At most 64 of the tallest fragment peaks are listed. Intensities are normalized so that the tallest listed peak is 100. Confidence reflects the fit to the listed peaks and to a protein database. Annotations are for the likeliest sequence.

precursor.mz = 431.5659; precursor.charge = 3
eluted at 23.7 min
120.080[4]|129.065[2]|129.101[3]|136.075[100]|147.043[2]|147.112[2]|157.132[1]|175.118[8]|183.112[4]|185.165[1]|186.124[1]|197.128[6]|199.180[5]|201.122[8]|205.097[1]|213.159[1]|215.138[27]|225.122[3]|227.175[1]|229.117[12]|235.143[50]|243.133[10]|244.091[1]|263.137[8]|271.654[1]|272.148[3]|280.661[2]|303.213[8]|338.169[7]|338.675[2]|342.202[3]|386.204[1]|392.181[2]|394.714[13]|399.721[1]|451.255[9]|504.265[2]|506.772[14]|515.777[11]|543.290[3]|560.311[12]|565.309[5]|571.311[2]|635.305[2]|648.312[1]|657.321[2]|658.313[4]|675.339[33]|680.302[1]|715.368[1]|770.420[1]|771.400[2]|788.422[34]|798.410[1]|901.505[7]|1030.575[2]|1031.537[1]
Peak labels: 136.075 immonium Y | 175.118 y(1) | 199.180 internal-II-28 | 201.122 internal-VE-28 | 215.138 internal-EI-28 | 225.122 internal-EI-18 | 227.175 internal-II | 229.117 internal-VE | 235.143 a(2) | 243.133 internal-EI | 244.091 internal-DQ | 263.137 b(2) | 271.654 y(4)-18^2+ | 272.148 y(4)-17^2+ | 280.661 y(4)^2+ | 303.213 y(2) | 338.169 y(5)^2+ | 342.202 internal-VEI | 386.204 y(6)-17^2+ | 392.181 b(3) | 394.714 y(6)^2+ | 451.255 y(7)^2+ | 506.772 y(8)-18^2+ | 515.777 y(8)^2+ | 543.290 y(4)-17 | 560.311 y(4) | 565.309 y(9)^2+ | 657.321 y(5)-18 | 658.313 y(5)-17 | 675.339 y(5) | 715.368 b(6)-18 | 770.420 y(6)-18 | 771.400 y(6)-17 | 788.422 y(6) | 901.505 y(7)
Interpretation: YVEIIDQEKR
Match probability: 0.99
Mods: none
Elemental formula: C57H93N15O19
Calculated mass: 1291.6772 Da
Share of listed intensity explained: 91%
Protein match: FACT complex subunit spt-16 (spt-16, Q9N5R9)
Residues: 199-208
Species: Caenorhabditis elegans
Order taken from the database: Q7-E8

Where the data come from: Species: Caenorhabditis elegans. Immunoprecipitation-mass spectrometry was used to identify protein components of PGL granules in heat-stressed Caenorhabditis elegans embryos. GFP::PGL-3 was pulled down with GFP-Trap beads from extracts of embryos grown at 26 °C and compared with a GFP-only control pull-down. Experimental condition: material: embryos; treatment: heat stress (26 °C); extract: GFP-Trap immunoprecipitation. The protease used was trypsin. Instrument = Orbitrap Exploris 480; fragmentation = HCD.